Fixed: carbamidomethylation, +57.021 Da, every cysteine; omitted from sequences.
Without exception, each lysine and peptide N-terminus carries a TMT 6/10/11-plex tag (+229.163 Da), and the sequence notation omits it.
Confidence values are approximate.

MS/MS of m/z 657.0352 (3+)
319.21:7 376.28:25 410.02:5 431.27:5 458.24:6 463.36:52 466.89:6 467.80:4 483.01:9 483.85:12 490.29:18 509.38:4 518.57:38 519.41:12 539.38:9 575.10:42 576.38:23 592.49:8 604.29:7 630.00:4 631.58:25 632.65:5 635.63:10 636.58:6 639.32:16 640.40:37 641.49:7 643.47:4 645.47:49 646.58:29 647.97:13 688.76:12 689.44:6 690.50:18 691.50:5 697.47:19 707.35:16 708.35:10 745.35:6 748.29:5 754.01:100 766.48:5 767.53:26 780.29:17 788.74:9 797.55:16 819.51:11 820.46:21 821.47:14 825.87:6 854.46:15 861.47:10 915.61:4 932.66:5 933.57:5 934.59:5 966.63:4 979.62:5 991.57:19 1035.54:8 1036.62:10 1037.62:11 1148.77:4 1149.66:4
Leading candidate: GGIFSQFANQNLSK [99%]
Modified residues: only the fixed ones
Calculated monoisotopic mass: 1968.0835 Da
Mass error: +0.2 ppm
Bond coverage: 8 of 13
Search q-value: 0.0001
From protein: Zinc finger protein 136 (ZNF136, P52737)
Protein positions: 81-94
Neutral mass: 1968.084 Da
Peak labels:
mz,ion
376.28,y1
463.36,y2
466.89,y6 2+
483.85,b7 2+
576.38,y3 or b9 2+
604.29,b4
631.58,b10-H2O 2+ or y9-NH3 2+
690.50,y4
697.47,b11 2+
754.01,b12 2+
797.55,b13 2+
819.51,b6
915.61,y6-NH3
932.66,y6
966.63,b7
1037.62,b8

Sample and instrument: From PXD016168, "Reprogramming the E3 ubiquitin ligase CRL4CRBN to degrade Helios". Sampled organism(s): Homo sapiens. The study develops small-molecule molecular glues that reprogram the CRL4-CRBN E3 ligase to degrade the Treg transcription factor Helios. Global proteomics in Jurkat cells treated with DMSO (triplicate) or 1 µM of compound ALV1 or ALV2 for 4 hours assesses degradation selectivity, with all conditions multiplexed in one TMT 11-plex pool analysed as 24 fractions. Experimental condition: run type: fraction series; strain: Jurkat; material: cells; health: T-cell acute lymphoblastic leukemia cell line; time: 4 hours; tmt channels: vehicle (DMSO) x3, ALV1 1 µM, ALV2 1 µM; fraction: 11. Proteolysis: trypsin. The mass spectrometer used was Orbitrap Fusion Lumos, with CID as the fragmentation method. The fragment scans are low resolution (about ±0.5 m/z).